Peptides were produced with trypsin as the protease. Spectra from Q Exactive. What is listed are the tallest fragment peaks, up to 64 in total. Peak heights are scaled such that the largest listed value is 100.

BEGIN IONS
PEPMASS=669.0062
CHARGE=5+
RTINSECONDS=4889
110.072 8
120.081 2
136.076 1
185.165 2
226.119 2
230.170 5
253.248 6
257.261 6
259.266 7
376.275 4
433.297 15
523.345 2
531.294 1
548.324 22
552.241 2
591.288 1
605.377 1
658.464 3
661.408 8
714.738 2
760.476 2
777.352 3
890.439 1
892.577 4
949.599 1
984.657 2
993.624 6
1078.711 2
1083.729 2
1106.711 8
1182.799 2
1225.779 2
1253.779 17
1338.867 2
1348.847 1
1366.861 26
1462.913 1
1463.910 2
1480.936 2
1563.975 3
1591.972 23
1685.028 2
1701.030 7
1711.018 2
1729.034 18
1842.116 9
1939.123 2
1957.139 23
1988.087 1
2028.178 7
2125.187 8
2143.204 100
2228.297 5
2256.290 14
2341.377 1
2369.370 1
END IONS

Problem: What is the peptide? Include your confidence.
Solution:
- [+229.1629]-AK[+229.1629]PHTIFLPQHIDADLILVVLN[+0.9840]GK[+229.1629]	almost certain, 99%

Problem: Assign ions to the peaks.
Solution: 110.072: Imm-H, 120.081: Imm-F, 226.119: int. PQ, 230.170: cleaved tag, 376.275: y1, 433.297: y2, 531.294: y3-17, 548.324: y3, 591.288: int. PQHID, 658.464: b2, 661.408: y4, 760.476: y5, 892.577: b4, 993.624: b5, 1078.711: a6, 1106.711: b6, 1225.779: a7, 1253.779: b7, 1338.867: a8, 1348.847: b8-18, 1366.861: b8, 1463.910: b9, 1563.975: a10, 1591.972: b10, 1701.030: a11, 1711.018: b11-18, 1729.034: b11, 1842.116: b12, 1939.123: b13-18, 1957.139: b13, 2028.178: b14, 2125.187: b15-18, 2143.204: b15, 2228.297: a16, 2256.290: b16, 2341.377: a17, 2369.370: b17

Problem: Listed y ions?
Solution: y1, y2, y3, y4 and y5.

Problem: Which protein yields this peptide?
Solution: Convicilin (CVCA, P13915, Pisum sativum), residues 199 to 222 (not unique: other genes encoding it, 3).

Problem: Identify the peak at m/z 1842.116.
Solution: The m/z 1842.116 peak is b12, meaning the first 12 residues (AKPHTIFLPQHI), charge 1+.

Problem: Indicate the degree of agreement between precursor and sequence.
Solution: We calculate m/z 669.0051, so the error is +1.6 ppm.